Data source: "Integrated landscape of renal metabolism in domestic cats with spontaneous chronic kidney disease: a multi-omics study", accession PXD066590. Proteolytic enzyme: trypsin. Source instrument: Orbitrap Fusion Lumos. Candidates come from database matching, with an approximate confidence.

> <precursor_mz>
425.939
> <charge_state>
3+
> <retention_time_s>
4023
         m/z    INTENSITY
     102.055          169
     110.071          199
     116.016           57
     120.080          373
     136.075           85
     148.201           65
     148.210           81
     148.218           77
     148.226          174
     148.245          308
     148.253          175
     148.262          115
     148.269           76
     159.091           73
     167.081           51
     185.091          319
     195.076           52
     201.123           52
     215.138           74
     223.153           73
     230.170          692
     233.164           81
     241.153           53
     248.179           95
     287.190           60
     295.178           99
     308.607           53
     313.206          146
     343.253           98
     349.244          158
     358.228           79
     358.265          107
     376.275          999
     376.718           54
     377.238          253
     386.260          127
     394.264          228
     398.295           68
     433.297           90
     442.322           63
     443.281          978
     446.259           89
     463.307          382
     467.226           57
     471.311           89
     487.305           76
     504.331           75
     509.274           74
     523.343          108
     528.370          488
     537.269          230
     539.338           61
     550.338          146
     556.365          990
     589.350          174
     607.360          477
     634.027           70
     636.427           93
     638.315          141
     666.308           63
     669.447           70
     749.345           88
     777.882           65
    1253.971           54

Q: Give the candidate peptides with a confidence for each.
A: [TMT6plex]-IVNLGSSK[TMT6plex]
Confidence: high, 99%

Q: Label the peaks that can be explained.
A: 376.275 y1, 463.307 y2, 550.338 y3, 607.360 y4, 343.253 b1, 442.322 b2, 556.365 b3, 669.447 b4, 358.265 y1-H2O, 223.153 y2-H2O++, 589.350 y4-H2O, 295.178 y4-H2O++, 539.338 b3-NH3, 528.370 a3, 230.170 whole tag

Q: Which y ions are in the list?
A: y1, y2, y3 and y4.

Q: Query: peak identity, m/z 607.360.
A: For m/z 607.360, the assignment is y4: the last 4 residues (GSSK), charge 1+.

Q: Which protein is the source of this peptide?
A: PHD finger protein 5A (PHF5A, A0ABI8AG18), residues 88 to 95.

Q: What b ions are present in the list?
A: b1, b2, b3 and b4.